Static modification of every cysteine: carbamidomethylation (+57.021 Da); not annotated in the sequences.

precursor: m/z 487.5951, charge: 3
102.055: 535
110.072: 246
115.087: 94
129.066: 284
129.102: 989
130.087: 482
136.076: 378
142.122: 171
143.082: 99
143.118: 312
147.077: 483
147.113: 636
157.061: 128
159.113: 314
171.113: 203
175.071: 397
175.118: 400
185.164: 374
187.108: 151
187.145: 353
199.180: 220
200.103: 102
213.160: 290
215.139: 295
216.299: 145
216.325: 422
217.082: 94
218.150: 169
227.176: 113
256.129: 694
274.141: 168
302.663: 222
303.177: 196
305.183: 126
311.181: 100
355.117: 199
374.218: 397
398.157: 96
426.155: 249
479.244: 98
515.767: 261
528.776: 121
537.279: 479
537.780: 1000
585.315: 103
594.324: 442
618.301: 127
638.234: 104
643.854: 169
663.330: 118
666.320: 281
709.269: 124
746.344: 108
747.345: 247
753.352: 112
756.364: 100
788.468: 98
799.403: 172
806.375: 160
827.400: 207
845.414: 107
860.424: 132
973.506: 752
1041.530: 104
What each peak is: 129.102 (y1-H2O) | 130.087 (y1-NH3) | 147.077 (a2) | 147.113 (y1) | 157.061 (b2-H2O) | 175.071 (b2) | 218.150 (y2) | 256.129 (b3-H2O) | 274.141 (b3) | 305.183 (y3) | 311.181 (int(PGR)) | 479.244 (y5) | 528.776 (y11-H2O++) | 537.780 (y11++) | 594.324 (y12++) | 643.854 (y13++) | 663.330 (y7) | 973.506 (y10)
Top candidate: SSVLTPGRPSSSSAK
ID confidence: very strong, 99%
Mods: none | Monoisotopic mass: 1459.7631 Da | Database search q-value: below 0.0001 | From protein: Chromobox protein 1 (EmuJ_000830000, A0A068YEQ2) | Protein positions: 75-89 | Species: Echinococcus multilocularis | Neutral mass: 1459.763 Da | Order not fixed by the main ion series: P6-R8, P9-S10

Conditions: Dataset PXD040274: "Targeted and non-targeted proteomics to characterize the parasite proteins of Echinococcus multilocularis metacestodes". Sampled organism(s): Echinococcus multilocularis. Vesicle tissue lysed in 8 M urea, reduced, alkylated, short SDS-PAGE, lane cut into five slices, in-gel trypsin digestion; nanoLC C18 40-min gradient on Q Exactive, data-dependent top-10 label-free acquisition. Recorded for this sample: material: metacestode vesicle tissue; method: nanoLC C18, Q Exactive, data-dependent label-free. Digested with trypsin. Spectra were acquired by HCD fragmentation.